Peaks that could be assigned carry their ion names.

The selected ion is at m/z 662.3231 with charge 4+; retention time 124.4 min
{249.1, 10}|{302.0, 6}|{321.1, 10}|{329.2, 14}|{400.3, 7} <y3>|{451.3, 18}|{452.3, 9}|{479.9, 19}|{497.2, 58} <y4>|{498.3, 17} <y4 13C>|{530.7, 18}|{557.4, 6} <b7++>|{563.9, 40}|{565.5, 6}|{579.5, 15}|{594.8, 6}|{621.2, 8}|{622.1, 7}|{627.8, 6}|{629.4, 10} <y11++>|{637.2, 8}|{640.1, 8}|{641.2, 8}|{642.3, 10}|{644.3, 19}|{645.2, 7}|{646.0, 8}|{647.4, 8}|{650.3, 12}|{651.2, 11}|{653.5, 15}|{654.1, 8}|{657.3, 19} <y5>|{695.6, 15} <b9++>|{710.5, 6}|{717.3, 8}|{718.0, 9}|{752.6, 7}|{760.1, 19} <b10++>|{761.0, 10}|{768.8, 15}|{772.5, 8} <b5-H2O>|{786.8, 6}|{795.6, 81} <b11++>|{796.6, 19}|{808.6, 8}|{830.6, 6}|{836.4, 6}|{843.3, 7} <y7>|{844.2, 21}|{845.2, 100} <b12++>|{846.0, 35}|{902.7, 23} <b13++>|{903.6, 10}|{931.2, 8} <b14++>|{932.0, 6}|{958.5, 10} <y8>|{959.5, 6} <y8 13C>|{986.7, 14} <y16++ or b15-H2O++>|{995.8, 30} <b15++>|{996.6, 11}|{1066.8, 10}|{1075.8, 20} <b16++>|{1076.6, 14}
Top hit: (tmtpro)-VTAVDWHFEEAVDGEC(cam)PPQR (prob. 99%)
Formula: C110[13C]7H173N29[15N]2O37S
Theoretical neutral mass: 2645.2505 Da
Precursor mass error: +4.8 ppm
Bond coverage: 10 of 19
Protein match: Multifunctional protein CAD (CAD, P27708)
Position in protein: 1359-1378
Precursor neutral mass: 2645.263 Da
Residues whose order the peaks leave open: V1-H7, F8-E9, P18-R20

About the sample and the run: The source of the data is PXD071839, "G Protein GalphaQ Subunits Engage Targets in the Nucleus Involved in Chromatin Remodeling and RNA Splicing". The sample under study is from Homo sapiens. Experimental condition: strain: HEK293A; material: cells; extract: streptavidin pulldown of biotinylated proteins; multiplexed conditions: Galphaq(Q209L)-TurboID, Galphaq(wild type)-TurboID, TurboID-CaaX control. Proteins were subjected to digestion with trypsin. Spectra from Orbitrap Fusion, fragmentation method CID. Fragment masses are of low resolution, good to about 0.5 m/z.